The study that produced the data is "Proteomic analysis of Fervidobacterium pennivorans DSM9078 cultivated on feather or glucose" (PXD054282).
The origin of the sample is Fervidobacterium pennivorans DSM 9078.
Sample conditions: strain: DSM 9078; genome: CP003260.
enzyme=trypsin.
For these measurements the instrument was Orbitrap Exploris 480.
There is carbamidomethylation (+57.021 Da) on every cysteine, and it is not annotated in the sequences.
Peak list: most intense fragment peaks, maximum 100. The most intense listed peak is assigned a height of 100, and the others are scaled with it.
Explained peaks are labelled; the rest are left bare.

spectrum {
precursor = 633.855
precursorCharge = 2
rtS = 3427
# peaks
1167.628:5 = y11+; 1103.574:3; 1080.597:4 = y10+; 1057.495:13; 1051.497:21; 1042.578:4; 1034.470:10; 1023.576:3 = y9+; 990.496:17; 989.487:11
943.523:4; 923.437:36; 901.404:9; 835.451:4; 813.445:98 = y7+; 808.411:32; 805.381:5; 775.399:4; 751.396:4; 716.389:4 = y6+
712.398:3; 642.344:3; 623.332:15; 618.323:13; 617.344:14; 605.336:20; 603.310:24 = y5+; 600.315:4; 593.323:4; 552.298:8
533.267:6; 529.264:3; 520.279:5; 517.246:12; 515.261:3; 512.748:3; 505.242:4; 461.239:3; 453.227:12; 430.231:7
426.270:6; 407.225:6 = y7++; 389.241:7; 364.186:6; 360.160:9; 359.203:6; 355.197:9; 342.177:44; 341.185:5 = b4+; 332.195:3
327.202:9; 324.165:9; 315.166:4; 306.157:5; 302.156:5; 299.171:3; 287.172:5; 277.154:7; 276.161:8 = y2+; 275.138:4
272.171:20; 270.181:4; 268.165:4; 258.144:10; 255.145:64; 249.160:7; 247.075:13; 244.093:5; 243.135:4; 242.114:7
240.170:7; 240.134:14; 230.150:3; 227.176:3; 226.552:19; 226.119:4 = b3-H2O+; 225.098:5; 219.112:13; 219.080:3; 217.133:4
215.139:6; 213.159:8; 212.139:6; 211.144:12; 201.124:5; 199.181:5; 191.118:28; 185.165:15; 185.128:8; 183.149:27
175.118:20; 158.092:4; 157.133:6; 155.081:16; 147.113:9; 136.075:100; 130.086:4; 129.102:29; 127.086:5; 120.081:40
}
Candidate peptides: {"VSGPIPLPTERT": "fairly confident, 85%"}
Mods: none
Monoisotopic mass: 1265.6980 Da
Matched intensity: 13%
Bond coverage: 8 of 11
From protein: Small ribosomal subunit protein uS10 (rpsJ, H9UD98)
Protein's organism: Fervidobacterium pennivorans
Measured neutral mass: 1265.695 Da